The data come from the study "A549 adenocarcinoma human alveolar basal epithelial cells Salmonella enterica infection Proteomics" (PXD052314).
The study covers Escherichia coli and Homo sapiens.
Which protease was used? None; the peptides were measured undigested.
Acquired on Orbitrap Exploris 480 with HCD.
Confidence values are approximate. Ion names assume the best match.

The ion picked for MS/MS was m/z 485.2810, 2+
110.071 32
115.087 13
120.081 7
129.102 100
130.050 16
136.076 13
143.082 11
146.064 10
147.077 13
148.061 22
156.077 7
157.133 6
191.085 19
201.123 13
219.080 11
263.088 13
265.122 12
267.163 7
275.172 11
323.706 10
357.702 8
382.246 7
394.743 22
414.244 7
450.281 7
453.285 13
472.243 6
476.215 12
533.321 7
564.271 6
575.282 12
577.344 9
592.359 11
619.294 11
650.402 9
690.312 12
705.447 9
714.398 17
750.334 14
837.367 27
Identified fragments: 110.071 -> immonium H; 115.087 -> a2; 143.082 -> b2; 201.123 -> y2-CH4SO; 265.122 -> y2; 357.702 -> y6^2; 382.246 -> y7-CH4SO^2; 414.244 -> y7^2; 450.281 -> internal ALHK; 453.285 -> parent-CH4SO^2; 577.344 -> y5; 592.359 -> b6; 650.402 -> y6-CH4SO; 705.447 -> b7; 714.398 -> y6
Interpretation: AALHKAIM[Oxidation]V - confident, 99%
Modifications: oxidation on M8 | Elemental formula: C43H76N12O11S | Precursor error: -0.3 ppm | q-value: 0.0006 | Protein: Annexin A1 (ANXA1, P04083) | Species: Homo sapiens | Neutral mass: 968.547 Da | Order not shown by the fragments: K5-A6, M8-V9